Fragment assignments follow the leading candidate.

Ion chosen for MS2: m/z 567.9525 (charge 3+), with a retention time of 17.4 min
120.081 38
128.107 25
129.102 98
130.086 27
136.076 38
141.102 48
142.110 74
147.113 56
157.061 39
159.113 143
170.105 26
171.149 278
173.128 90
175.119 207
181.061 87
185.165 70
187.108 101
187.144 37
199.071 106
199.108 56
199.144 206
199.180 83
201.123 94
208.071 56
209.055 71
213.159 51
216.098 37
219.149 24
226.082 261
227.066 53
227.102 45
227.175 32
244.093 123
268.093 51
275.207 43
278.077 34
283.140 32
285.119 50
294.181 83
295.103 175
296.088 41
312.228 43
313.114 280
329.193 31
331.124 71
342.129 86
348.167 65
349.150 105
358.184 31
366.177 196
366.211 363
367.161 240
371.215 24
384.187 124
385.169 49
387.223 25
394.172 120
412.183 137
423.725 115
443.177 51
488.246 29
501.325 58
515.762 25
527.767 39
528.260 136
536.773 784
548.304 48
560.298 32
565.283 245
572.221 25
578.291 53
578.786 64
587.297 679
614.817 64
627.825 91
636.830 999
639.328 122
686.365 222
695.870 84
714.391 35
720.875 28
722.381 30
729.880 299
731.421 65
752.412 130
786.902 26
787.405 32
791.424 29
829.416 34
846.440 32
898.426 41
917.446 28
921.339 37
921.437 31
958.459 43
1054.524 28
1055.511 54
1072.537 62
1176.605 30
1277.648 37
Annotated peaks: 175.119 = y_1 +R | 501.325 = y_4 +IGR | 731.421 = y_6 +TE | 366.211 = y_6^2+ | 846.440 = y_7 +D | 423.725 = y_7^2+ | 488.246 = y_8^2+ +E | 1072.537 = y_9 +P | 536.773 = y_9^2+ | 587.297 = y_10^2+ +T | 636.830 = y_11^2+ +V | 686.365 = y_12^2+ +V | 729.880 = y_13^2+ +S | 786.902 = y_14^2+ +N | 244.093 = b_2 +EN | 331.124 = b_3 +S | 371.215 = y_3-NH3 | 714.391 = y_6-NH3 | 829.416 = y_7-NH3 | 958.459 = y_8-NH3 | 1054.524 = y_9-H2O | 1055.511 = y_9-NH3 | 527.767 = y_9-H2O^2+ | 528.260 = y_9-NH3^2+ | 578.291 = y_10-H2O^2+ | 578.786 = y_10-NH3^2+ | 627.825 = y_11-H2O^2+ | 720.875 = y_13-H2O^2+ | 226.082 = b_2-H2O | 227.066 = b_2-NH3 | 313.114 = b_3-H2O | 412.183 = b_4-H2O | 216.098 = a_2 | 159.113 = internal SV-CO | 173.128 = internal VT-CO | 187.108 = internal SV | 199.108 = internal TP | 201.123 = internal VT | 227.102 = internal PE | 342.129 = internal PED | 387.223 = internal SVVT | 443.177 = internal TPED | 572.221 = internal PEDTE | 787.405 = y_14^2+ 13C
First choice: ENSVVTPEDTEIGRR (almost certain, 99%)
Modifications: none | Share of listed intensity explained: 60% | Backbone bonds with an ion: 11 of 14 | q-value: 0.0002 | Protein match: Beta-1,4-mannooligosaccharide phosphorylase (RIL182_01100, C7G6G1) | Location: 326-340 | Protein's organism: Roseburia intestinalis | Order not fixed by the main ion series: T10-E11, I12-R14
Likely co-fragmented peptide: VVILTGGPDKKGNEFK, 3+, precursor 567.99. Ions: 147.113 = y_1 | 199.144 = b_2 | 294.181 = y_2 | 312.228 = b_3 | 722.381 = y_6 | 1176.605 = y_11 | 1277.648 = y_12

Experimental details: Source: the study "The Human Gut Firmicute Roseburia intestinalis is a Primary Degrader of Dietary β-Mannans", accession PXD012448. The sample material stems from Roseburia intestinalis L1-82. Conditions of this sample: strain: L1-82; genome: PRJNA30005; medium: YCFA with 0.5% acetylated galactoglucomannan; time: mid-exponential phase. Enzymatic digestion was performed using trypsin. Peptides were fragmented with HCD and the spectra were recorded on Q Exactive.